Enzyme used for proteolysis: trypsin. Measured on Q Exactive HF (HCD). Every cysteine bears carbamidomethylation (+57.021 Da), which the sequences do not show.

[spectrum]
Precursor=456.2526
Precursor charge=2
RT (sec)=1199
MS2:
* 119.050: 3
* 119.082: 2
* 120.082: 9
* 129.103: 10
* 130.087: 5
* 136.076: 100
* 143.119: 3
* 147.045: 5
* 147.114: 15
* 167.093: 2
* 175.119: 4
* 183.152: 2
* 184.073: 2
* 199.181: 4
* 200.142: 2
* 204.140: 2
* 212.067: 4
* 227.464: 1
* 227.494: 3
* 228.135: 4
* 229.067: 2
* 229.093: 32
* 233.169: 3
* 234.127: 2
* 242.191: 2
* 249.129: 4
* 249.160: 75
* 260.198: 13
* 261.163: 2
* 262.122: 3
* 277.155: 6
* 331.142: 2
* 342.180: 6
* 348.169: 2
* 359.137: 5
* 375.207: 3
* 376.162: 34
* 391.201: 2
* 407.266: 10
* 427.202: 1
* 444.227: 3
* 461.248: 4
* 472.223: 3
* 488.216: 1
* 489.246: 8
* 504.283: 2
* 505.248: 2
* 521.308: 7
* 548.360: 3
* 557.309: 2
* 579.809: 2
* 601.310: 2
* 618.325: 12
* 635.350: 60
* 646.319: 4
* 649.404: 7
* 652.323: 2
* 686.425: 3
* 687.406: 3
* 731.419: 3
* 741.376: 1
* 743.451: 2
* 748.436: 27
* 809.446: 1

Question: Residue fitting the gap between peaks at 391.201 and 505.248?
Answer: The distance between the peaks is 114.047, which fits the residue mass of asparagine (N), 114.043.

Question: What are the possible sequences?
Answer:
1) YINNFLK, very high

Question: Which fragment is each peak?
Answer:
147.114: y1 +K
260.198: y2 +L
407.266: y3 +F
521.308: y4 +N
635.350: y5 +N
748.436: y6 +I
277.155: b2 +YI
391.201: b3 +N
505.248: b4 +N
129.103: y1-18
130.087: y1-17
504.283: y4-17
618.325: y5-17
731.419: y6-17
488.216: b4-17
249.160: a2
228.135: IN internal
229.093: NN internal
342.180: INN internal
376.162: NNF internal
489.246: INNF internal
120.082: immonium F
136.076: immonium Y

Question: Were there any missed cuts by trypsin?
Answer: Missed cleavages: none.

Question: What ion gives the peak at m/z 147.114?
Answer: The signal at m/z 147.114 is annotated y1: the last residue (K), charge 1+.